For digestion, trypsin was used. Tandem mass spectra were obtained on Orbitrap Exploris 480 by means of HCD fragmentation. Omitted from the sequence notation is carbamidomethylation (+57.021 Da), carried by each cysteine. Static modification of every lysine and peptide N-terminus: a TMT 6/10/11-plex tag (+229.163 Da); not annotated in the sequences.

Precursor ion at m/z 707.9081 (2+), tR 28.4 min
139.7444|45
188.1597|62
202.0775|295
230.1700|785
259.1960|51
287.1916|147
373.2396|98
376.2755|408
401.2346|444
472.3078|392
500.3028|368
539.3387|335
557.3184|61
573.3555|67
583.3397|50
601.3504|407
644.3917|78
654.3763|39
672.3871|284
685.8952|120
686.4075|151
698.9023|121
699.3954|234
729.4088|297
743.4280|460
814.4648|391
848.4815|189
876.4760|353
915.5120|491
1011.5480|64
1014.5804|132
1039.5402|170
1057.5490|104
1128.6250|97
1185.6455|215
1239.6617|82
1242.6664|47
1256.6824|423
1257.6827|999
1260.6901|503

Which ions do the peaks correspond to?
230.1700 (tag ion), 259.1960 (a1), 287.1916 (b1), 373.2396 (a2), 376.2755 (y1), 401.2346 (b2), 472.3078 (a3), 500.3028 (b3), 539.3387 (y2), 573.3555 (a4), 583.3397 (b4-H2O), 601.3504 (b4), 644.3917 (a5), 654.3763 (b5-H2O), 672.3871 (b5), 686.4075 (y3), 698.9023 (p-H2O++), 699.3954 (p-NH3++), 729.4088 (b6), 743.4280 (y4), 814.4648 (y5), 848.4815 (a7), 876.4760 (b7), 915.5120 (y6), 1011.5480 (a8), 1014.5804 (y7), 1039.5402 (b8), 1128.6250 (y8)

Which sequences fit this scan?
GNVTAGFYK
Est. probability: 99%

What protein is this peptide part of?
TonB-dependent receptor (AOB46_07295, A0A0N0ZVG7, Chryseobacterium indologenes), residues 409 to 417 (shared; other genes: 5).